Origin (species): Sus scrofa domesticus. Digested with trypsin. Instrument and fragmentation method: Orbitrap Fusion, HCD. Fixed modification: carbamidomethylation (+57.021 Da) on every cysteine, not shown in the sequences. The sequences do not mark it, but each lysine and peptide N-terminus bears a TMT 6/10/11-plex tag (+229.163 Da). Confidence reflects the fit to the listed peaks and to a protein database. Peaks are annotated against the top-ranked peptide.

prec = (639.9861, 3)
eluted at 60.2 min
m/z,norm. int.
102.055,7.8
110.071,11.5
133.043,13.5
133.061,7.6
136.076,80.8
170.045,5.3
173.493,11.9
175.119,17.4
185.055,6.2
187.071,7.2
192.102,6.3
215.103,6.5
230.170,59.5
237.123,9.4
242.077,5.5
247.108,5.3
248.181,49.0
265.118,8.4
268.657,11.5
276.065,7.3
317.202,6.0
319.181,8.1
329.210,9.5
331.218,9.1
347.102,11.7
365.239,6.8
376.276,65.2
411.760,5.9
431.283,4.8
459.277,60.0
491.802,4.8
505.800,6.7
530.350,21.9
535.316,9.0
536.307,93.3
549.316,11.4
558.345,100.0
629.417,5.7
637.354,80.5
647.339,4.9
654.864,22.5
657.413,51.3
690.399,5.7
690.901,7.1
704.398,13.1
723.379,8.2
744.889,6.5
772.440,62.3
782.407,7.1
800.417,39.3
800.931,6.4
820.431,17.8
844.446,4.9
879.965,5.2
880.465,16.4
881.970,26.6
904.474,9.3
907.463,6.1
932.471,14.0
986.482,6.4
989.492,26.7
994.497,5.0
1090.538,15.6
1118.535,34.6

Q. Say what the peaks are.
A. b3 (558.345), y2 (536.307), imm Y (136.076), y3 (637.354), y1 (376.276), b5 (772.440), b2 (459.277), tag ion (230.170), b4 (657.413), y4 (800.417), b8 (1118.535), b7 (989.492), a3 (530.350), a8 (1090.538), b6 (932.471), imm C(cam) (133.043), CGE internal (347.102), y2++ (268.657), YT-CO internal (237.123), a6 (904.474), b1 (331.218), YT internal (265.118), y3++ (319.181), imm E (102.055), DC internal (276.065), GE internal (187.071), y4-H2O (782.407), VD internal (215.103), y6 (986.482), a4 (629.417), YT-H2O internal (247.108), a2 (431.283)

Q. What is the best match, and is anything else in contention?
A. TQVVDCGEYTCK, probability 0.99

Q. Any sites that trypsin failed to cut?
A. It has none.